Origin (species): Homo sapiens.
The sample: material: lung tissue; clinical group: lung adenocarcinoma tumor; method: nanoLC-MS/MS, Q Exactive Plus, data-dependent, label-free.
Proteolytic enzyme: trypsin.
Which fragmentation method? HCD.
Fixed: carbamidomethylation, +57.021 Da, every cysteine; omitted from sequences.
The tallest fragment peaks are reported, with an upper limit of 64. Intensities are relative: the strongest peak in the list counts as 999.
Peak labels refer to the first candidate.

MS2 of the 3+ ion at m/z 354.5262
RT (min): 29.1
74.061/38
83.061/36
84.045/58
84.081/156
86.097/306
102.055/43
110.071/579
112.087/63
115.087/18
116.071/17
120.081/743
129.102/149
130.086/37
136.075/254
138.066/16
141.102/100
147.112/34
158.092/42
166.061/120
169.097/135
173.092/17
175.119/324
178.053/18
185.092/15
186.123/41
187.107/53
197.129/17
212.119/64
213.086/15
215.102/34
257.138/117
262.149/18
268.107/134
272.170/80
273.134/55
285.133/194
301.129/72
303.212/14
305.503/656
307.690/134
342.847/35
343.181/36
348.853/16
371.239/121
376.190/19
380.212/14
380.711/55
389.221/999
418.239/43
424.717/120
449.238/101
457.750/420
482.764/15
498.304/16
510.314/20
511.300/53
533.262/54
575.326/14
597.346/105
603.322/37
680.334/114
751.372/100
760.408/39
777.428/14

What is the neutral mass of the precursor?
Neutral mass: 1060.557 Da; formula: (m/z − 1.00728) × 3.

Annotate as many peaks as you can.
* 389.221 = y6++
* 120.081 = F immonium
* 305.503 = y7+++
* 110.071 = H immonium
* 457.750 = y7++
* 175.119 = y1
* 136.075 = Y immonium
* 285.133 = b2
* 307.690 = y5++
* 371.239 = y3
* 257.138 = a2
* 597.346 = y5-NH3
* 449.238 = y7-NH3++
* 301.129 = int(HY)
* 112.087 = R-NH3 immonium
* 380.711 = y6-NH3++
* 273.134 = int(HY-CO)
* 158.092 = y1-NH3
* 186.123 = y3++
* 760.408 = y6-NH3
* 510.314 = y4-NH3
* 197.129 = int(PV)
* 348.853 = p-NH3+++
* 380.212 = y6-H2O++
* 777.428 = y6

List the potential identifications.
FHYSRPVR (very strong)